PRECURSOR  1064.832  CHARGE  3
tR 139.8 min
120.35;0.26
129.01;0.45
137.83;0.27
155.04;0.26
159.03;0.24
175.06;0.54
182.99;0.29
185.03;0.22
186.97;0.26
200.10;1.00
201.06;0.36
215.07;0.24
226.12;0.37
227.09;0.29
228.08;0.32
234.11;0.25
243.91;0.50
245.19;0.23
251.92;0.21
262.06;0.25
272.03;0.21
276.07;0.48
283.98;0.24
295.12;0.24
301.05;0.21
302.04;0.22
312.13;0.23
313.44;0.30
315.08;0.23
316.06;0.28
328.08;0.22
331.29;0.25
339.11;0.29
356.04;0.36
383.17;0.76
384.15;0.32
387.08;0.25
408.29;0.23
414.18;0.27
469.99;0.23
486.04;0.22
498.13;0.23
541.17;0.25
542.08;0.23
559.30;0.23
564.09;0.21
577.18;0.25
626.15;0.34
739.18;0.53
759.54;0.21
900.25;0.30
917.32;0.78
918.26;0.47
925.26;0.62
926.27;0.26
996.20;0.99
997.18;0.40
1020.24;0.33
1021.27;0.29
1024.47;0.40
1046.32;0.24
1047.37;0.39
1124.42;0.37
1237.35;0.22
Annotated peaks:
175.06 y1 +R
312.13 y2 +H
383.17 y3 +A
498.13 y4 +D
626.15 y5 +Q
739.18 y6 +L
925.26 y7 +W
996.20 y8 +A
1124.42 y9 +K
1237.35 y10 +L
228.08 b2 +NL
356.04 b3 +Q
339.11 b3-NH3
200.10 a2
328.08 a3
159.03 W immonium
926.27 y7 isotope
997.18 y8 isotope
Peptide: NLQDAENFFQFQGDADDLKAWLQDAHR (confidence 0.99)
PTMs: none | Formula: C141H202N40O46 | Theoretical neutral mass: 3191.4697 Da | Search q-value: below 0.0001 | Species: Homo sapiens

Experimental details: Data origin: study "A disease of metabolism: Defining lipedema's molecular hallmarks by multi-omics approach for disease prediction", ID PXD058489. The biological material was derived from Homo sapiens. Experimental condition: run type: fraction series; material: subcutaneous adipose tissue; fraction: gel slice 1. Protein digestion was performed with trypsin. The spectra were recorded on Orbitrap Fusion Lumos. Expect fragment mass errors of up to 0.5 m/z.